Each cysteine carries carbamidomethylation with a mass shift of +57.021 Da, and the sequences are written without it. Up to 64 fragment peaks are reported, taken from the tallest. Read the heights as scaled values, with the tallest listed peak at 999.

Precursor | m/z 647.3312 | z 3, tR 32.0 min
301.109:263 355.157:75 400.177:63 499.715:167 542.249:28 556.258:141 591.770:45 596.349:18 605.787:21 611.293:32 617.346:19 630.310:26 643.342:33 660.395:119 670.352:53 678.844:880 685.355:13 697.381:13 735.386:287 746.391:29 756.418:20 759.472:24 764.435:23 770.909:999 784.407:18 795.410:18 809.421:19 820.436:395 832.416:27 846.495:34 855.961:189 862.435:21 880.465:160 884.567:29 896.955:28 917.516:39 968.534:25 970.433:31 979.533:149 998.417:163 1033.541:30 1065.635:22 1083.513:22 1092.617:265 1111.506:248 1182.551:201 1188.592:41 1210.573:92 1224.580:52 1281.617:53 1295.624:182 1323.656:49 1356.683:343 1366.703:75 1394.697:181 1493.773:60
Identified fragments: 770.909 y15(2+) | 678.844 y13(2+) | 820.436 y16(2+) | 1356.683 y13 | 735.386 y14(2+) | 301.109 b3 | 855.961 y17(2+) | 400.177 b4 | 1188.592 y11 | 746.391 y6 | 630.310 y12(2+) | 809.421 b9 | 617.346 y5
Rank 1: DNAVALPAGGRGDEEELVK (confidence 99%)
Calculated monoisotopic mass: 1938.9647 Da | Error: +3.6 ppm | Backbone bonds with an ion: 10 of 18 | Protein: Oxygen-evolving enhancer protein 1-1, chloroplastic (PSBO1, P23321) | Organism: Arabidopsis thaliana | Precursor neutral mass: 1938.972 Da

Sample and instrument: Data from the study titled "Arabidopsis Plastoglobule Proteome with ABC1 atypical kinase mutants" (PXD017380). The sample material stems from Arabidopsis thaliana. The sample: strain: Col-0; time: 2.5 weeks growth; medium: soil, 16 hour photoperiod. Proteins were proteolysed with trypsin. Spectrometer: Q Exactive.